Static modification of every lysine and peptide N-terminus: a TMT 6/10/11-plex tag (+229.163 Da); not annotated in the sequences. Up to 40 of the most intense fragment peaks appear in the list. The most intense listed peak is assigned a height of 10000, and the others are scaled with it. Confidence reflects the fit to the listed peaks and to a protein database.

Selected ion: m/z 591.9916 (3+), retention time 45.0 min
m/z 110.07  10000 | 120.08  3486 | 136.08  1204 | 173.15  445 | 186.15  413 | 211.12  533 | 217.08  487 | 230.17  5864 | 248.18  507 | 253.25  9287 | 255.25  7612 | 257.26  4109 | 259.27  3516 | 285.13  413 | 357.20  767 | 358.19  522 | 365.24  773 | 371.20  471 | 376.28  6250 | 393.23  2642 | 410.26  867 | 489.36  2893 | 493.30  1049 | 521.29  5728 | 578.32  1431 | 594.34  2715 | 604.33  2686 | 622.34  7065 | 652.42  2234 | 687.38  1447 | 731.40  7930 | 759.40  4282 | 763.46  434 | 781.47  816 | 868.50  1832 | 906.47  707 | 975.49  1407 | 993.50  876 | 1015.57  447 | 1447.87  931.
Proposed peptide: YQTHFSEYIK
ID confidence: almost certain, 99%
Lower-ranked matches: none
PTMs: only the fixed ones | Elemental formula: C78[13C]8H126N16[15N]2O22 | Share of listed intensity explained: 70% | Bond coverage: 9 of 9 | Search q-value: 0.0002 | Neutral mass: 1772.953 Da
Peak labels:
m/z 110.07  10000 immonium H | 120.08  3486 immonium F | 136.08  1204 immonium Y | 173.15  445 unassigned | 186.15  413 unassigned | 211.12  533 unassigned | 217.08  487 int SE | 230.17  5864 intact tag | 248.18  507 unassigned | 253.25  9287 unassigned | 255.25  7612 unassigned | 257.26  4109 unassigned | 259.27  3516 unassigned | 285.13  413 int HF | 357.20  767 unassigned | 358.19  522 unassigned | 365.24  773 a1 | 371.20  471 b4-H2O²⁺ | 376.28  6250 y1 | 393.23  2642 b1 | 410.26  867 unassigned | 489.36  2893 y2 | 493.30  1049 a2 | 521.29  5728 b2 | 578.32  1431 unassigned | 594.34  2715 a3 | 604.33  2686 b3-H2O | 622.34  7065 b3 | 652.42  2234 y3 | 687.38  1447 unassigned | 731.40  7930 a4 | 759.40  4282 b4 | 763.46  434 y4-H2O | 781.47  816 y4 | 868.50  1832 y5 | 906.47  707 b5 | 975.49  1407 b6-H2O | 993.50  876 b6 | 1015.57  447 y6 | 1447.87  931 unassigned.

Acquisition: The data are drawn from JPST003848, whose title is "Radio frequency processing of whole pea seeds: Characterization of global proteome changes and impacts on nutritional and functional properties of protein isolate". The sample is from Lathyrus oleraceus subsp. oleraceus. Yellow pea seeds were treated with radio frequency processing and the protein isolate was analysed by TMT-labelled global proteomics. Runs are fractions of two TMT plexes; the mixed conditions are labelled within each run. Sample details: material: seed protein isolate. Cleavage enzyme: trypsin. The experiment used Q Exactive as its mass spectrometer.